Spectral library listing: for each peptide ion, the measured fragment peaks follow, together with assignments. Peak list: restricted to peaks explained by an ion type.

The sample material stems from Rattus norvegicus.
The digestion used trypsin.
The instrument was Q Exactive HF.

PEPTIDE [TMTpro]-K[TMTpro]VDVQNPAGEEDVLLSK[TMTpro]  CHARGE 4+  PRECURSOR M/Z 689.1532
141.102	15	int(PA-CO)
159.076	18	int(GE-CO)
169.097	20	int(PA)
187.071	34	int(GE)
226.119	20	int(PAG)
245.077	19	int(ED)
305.214	50	tag ion
355.161	34	int(PAGE)
431.141	24	int(GEED)
451.320	248	y1+
484.204	19	int(PAGEE)
538.352	419	y2+
599.231	124	int(PAGEED)
651.437	236	y3+
737.517	22	b1+
764.521	97	y4+
936.995	34	b12-H2O++
937.496	52	b12-NH3++
951.612	160	b3+
1050.680	117	b4+
1178.740	295	b5+
1275.757	57	b6-NH3+
1292.783	999	b6+
1389.835	98	b7+
1432.877	38	a8+
1443.848	55	b8-NH3+
1460.873	313	b8+
1500.867	20	b9-NH3+
1517.894	138	b9+
1618.944	19	a10+
1629.908	16	b10-NH3+
1646.937	136	b10+
1775.980	51	b11+
1891.006	559	b12+
1962.079	23	a13+
1990.075	80	b13+
Reliability: 99%

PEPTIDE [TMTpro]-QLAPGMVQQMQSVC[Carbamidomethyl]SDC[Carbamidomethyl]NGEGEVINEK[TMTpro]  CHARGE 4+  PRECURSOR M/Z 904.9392
155.081	45	int(PG)
159.076	11	int(GE-CO)
187.071	45	int(GE)
198.087	18	int(QS-H2O)
216.098	22	int(QS)
228.134	55	int(VQ)
244.092	22	int(NE)
248.070	13	int(C[Carbamidomethyl]S)
257.124	80	int(QQ)
260.106	49	int(QM)
286.122	58	int(PGM)
286.139	22	int(GEV)
301.114	13	int(NGE)
305.214	40	tag ion
329.127	29	int(MQS-H2O)
347.138	26	int(MQS)
363.097	42	int(C[Carbamidomethyl]SD)
385.190	53	int(PGMV)
388.165	36	int(QQM)
433.273	122	b1+
451.320	296	y1+
513.249	99	int(PGMVQ)
516.223	13	int(QQMQ)
518.362	21	a2+
523.127	17	int(C[Carbamidomethyl]SDC[Carbamidomethyl])
546.357	229	b2+
562.352	41	y2-H2O+
580.363	203	y2+
589.400	43	a3+
617.394	999	b3+
641.308	107	int(PGMVQQ)
677.379	63	y3-NH3+
694.406	554	y3+
714.446	17	b4+
771.468	279	b5+
790.463	43	y4-NH3+
807.490	355	y4+
874.514	49	a6+
889.533	14	y5-NH3+
902.508	364	b6+
906.558	109	y5+
973.582	18	a7+
1001.577	330	b7+
1035.601	19	y6+
1075.600	19	y7-NH3+
1092.622	77	y7+
1129.636	124	b8+
1221.663	11	y8+
1239.678	15	b9-H2O+
1257.694	205	b9+
1278.687	24	y9+
1388.731	25	b10+
1585.808	21	b12-H2O+
1603.826	32	b12+
Reliability: 99%

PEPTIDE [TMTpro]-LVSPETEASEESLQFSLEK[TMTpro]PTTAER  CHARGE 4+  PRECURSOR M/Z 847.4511
120.081	46	imm(F)
173.128	41	int(SL-CO)
175.119	179	y1+
199.071	49	int(SE-H2O)
199.108	43	int(PT)
201.123	46	int(SL)
213.087	61	int(ET-H2O)
217.082	96	int(SE)
227.103	101	int(PE)
230.113	78	y4-NH3++
231.097	81	int(ET)
259.092	41	int(EE)
287.135	45	y2-NH3+
305.214	103	tag ion
310.140	237	int(PET-H2O)
328.114	59	int(SEE-H2O)
328.151	70	int(PET)
346.124	63	int(SEE)
375.199	45	y3+
418.299	185	b1+
457.193	38	int(PETE)
476.247	38	y4+
517.367	398	b2+
528.230	42	int(PETEA)
562.352	49	int(EK[TMTpro])
586.389	207	b3-H2O+
604.399	999	b3+
674.347	613	y6+
762.469	65	int(SLEK[TMTpro])
802.499	43	a5+
830.495	512	b5+
913.530	335	b6-H2O+
931.543	283	b6+
1042.574	399	b7-H2O+
1060.585	272	b7+
1076.564	52	y16-NH3++
1106.650	278	y7+
1113.611	77	b8-H2O+
1131.622	333	b8+
1200.645	120	b9-H2O+
1218.655	127	b9+
1235.692	244	y8+
1329.687	68	b10-H2O+
1348.778	180	y9+
1435.809	508	y10+
1458.734	38	b11-H2O+
1545.762	44	b12-H2O+
1582.878	676	y11+
1693.911	232	y12-NH3+
1710.935	518	y12+
1824.020	186	y13+
1894.031	71	y14-NH3+
1911.052	397	y14+
2022.081	78	y15-H2O+
2040.095	288	y15+
2169.140	135	y16+
2238.154	66	y17-H2O+
2256.169	309	y17+
2309.196	45	y18-H2O+
2327.205	134	y18+
Reliability: 99%

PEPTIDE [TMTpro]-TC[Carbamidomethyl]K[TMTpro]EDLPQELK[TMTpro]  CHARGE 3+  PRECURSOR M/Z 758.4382
305.215	114	tag ion
355.162	42	int(PQE)
406.262	50	b1+
451.320	295	y1+
468.245	29	int(LPQE)
564.404	157	y2+
693.447	133	y3+
804.480	39	y4-NH3+
821.505	57	y4+
918.558	579	y5+
998.595	31	b3+
1031.642	203	y6+
1127.638	40	b4+
1146.672	45	y7+
1242.665	961	b5+
1327.756	76	a6+
1355.748	495	b6+
1552.867	27	a8+
1580.859	101	b8+
1681.904	34	a9+
1709.904	197	b9+
1822.985	69	b10+
1868.046	37	y10+
2273.300	999	prec+
Reliability: 99%